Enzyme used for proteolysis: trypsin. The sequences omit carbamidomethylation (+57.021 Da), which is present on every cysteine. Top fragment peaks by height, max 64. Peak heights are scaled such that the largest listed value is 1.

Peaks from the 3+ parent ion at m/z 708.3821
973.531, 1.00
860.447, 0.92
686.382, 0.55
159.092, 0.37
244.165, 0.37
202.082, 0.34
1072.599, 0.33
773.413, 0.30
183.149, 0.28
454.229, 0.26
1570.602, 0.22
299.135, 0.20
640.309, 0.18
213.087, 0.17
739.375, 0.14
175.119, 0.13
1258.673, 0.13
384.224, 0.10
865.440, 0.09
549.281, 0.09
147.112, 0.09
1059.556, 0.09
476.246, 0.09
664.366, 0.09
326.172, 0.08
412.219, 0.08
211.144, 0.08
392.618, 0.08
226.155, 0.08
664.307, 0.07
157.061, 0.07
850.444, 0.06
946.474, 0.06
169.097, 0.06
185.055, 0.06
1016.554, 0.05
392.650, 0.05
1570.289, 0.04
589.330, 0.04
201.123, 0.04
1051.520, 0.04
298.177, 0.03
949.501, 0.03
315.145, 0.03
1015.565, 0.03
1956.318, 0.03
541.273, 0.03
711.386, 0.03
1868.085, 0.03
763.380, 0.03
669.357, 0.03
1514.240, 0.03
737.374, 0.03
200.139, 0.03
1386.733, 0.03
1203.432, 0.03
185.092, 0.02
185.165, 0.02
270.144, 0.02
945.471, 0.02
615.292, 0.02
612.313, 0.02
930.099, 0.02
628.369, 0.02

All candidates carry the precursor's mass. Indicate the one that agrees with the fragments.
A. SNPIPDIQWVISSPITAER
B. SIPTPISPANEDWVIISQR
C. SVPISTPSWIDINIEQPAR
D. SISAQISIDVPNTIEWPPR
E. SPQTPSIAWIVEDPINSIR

SNPIPDIQWVISSPITAER, labeled A. Series b and y, matched ions: 15 for A, 4 for B, 1 for C, 2 for D and 2 for E.

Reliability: highly likely
Interpreted peaks: immonium W = 159.09, y1 = 175.12, int. PI-CO = 183.15, b2-NH3 = 185.06, int. SP = 185.09, int. IS = 201.12, b2 = 202.08, int. PI = 211.14, int. PD = 213.09, int. SPI = 298.18, b3 = 299.14, int. QW = 315.15, int. IPD = 326.17, a4 = 384.22, b4 = 412.22, int. PDIQ = 454.23, y4 = 476.25, y5 = 589.33, int. PDIQW = 640.31, int. PIPDIQ = 664.37, y6-NH3 = 669.36, y6 = 686.38, int. PDIQWV = 739.38, y7 = 773.41, y8 = 860.45, b8 = 865.44, y9 = 973.53, b9 = 1051.52, y10 = 1072.60, y11 = 1258.67, y12 = 1386.73